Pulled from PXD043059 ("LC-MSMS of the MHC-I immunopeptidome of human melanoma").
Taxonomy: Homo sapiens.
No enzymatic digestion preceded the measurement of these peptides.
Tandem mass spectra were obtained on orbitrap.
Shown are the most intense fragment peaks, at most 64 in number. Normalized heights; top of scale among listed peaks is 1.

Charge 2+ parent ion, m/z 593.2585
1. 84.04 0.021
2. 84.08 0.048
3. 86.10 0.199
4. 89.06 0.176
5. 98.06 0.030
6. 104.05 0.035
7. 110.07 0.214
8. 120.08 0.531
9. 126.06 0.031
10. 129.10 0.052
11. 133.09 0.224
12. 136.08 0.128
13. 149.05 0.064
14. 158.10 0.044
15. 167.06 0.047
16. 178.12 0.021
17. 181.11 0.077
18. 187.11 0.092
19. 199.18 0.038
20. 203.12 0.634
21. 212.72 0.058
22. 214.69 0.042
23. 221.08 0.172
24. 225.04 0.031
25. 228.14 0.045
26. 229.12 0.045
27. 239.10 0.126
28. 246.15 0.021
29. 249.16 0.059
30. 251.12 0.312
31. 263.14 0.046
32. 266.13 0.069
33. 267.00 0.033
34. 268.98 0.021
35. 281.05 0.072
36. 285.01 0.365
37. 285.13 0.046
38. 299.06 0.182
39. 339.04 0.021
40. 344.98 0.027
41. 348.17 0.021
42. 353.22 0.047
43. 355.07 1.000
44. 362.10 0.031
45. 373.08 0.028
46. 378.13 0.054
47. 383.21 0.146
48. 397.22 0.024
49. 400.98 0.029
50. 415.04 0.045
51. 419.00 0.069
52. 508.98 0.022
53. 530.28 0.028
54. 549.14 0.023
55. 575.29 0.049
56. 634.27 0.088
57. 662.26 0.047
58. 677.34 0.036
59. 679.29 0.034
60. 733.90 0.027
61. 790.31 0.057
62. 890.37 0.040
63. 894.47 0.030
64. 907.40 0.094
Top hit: FMDDFFHQV (near certain, 99%)
Theoretical neutral mass: 1184.4961 Da
Error: +5.4 ppm
Share of listed intensity explained: 25%
Bond coverage: 5 of 8
Source protein: Syntaxin-2 (STX2, P32856)
Residues: 28-36
Neutral mass: 1184.502 Da
Identified fragments: y2 +QV (246.15); y3 +H (383.21); y4 +F (530.28); y5 +F (677.34); y7 +DD (907.40); y2-H2O (228.14); y2-NH3 (229.12); y7-NH3 (890.37); a2 (251.12); internal MDD (362.10); internal DDF (378.13); Imm-Q-NH3 (84.04); Imm-M (104.05); Imm-H (110.07); Imm-F (120.08)